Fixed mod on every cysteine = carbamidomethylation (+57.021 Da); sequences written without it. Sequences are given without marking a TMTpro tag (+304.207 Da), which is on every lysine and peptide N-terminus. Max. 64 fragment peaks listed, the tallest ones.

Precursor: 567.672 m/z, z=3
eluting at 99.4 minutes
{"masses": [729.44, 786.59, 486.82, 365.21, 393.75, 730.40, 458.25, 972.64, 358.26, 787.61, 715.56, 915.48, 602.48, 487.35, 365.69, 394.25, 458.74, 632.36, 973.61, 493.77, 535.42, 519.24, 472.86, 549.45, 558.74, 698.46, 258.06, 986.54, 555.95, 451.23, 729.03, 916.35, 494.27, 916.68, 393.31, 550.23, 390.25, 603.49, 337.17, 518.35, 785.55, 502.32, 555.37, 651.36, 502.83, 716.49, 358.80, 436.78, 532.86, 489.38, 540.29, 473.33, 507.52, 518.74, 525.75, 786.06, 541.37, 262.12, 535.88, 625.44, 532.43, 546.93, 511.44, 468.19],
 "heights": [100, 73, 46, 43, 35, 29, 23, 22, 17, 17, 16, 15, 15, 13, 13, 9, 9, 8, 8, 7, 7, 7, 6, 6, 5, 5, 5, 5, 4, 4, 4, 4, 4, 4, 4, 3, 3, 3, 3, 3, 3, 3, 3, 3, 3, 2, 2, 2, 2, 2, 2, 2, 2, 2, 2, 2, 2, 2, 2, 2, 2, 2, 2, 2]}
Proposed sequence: ALLIAWPLEQSR
Confidence: very strong, 99%
Calculated mass: 1699.9946 Da
Bond coverage: 8 of 11
Protein: ABC transport protein BldKB (KY5_5222c, A0A291QEL2)
Location: 365-376
Ions assigned:
729.44  y6
786.59  b5
486.82  b6^2
365.21  y6^2
393.75  b5^2
730.40  y6 13C
458.25  y7^2
972.64  b6
358.26  b4^2
787.61  b5 13C
715.56  b4
915.48  y7
602.48  b3
632.36  y5
973.61  b6 13C
493.77  y8^2
535.42  b7^2
519.24  y4
986.54  y8
916.35  y7 13C
390.25  y3
603.49  b3 13C
716.49  b4 13C
489.38  b2

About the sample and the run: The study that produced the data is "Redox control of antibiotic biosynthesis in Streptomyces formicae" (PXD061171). organism=Streptomyces formicae. Sample conditions: material: whole-cell biomass; medium: SFM agar; time: 5 days growth. Proteins were cut into peptides with trypsin. The peptide ions were fragmented by CID; the mass spectrometer was Orbitrap Eclipse. MS2 resolution: low (0.5 m/z tolerance).